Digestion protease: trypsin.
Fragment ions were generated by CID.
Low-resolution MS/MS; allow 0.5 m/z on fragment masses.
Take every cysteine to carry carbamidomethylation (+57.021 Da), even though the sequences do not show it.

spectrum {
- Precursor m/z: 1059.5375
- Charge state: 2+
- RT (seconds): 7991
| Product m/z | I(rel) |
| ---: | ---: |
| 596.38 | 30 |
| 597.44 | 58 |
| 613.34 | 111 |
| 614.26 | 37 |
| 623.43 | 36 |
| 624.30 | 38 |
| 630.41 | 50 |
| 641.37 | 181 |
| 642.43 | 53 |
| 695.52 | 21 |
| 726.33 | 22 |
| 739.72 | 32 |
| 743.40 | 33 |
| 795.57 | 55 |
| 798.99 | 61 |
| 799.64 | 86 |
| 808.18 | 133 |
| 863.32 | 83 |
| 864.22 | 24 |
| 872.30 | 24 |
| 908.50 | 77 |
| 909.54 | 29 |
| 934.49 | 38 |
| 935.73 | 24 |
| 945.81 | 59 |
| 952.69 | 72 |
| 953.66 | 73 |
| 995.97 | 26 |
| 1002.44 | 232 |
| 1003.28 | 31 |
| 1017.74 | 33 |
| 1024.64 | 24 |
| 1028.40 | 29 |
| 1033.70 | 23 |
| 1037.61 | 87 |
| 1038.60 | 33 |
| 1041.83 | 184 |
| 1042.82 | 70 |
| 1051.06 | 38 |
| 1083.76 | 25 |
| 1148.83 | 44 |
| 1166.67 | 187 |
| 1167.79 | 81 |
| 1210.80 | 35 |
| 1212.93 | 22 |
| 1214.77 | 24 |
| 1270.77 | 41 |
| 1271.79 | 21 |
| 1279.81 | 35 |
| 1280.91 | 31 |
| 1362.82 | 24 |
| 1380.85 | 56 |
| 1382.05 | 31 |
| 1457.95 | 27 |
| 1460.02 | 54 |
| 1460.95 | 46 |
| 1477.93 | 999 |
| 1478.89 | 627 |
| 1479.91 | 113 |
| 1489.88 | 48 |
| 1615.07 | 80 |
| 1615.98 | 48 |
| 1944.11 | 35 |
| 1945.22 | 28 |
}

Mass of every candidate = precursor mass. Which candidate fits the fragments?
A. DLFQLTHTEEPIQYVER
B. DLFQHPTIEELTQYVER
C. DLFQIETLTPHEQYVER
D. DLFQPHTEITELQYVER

DLFQHPTIEELTQYVER, option B. The b and y ion matches total 8 for A, 17 for B, 7 for C and 9 for D.

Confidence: good, 90%
Labelled peaks: 1477.93 -> y12, 1478.89 -> y12+i, 1002.44 -> y16^2, 1166.67 -> y9, 641.37 -> b5, 808.18 -> y13^2, 613.34 -> a5, 1037.61 -> y8, 863.32 -> y14-H2O^2, 1167.79 -> y9+i, 1615.07 -> y13, 908.50 -> y7, 952.69 -> b8, 945.81 -> y15^2, 1380.85 -> y11, 795.57 -> y6, 1460.02 -> y12-H2O, 642.43 -> b5+i, 1615.98 -> y13+i, 1148.83 -> y9-H2O, 624.30 -> b5-NH3, 934.49 -> b8-H2O, 623.43 -> b5-H2O, 1944.11 -> b16, 1279.81 -> y10, 1210.80 -> b10, 1038.60 -> y8+i, 739.72 -> y12^2, 1280.91 -> y10+i, 1382.05 -> y11+i, 909.54 -> y7+i, 1945.22 -> b16+i, 1362.82 -> y11-H2O, 872.30 -> y14^2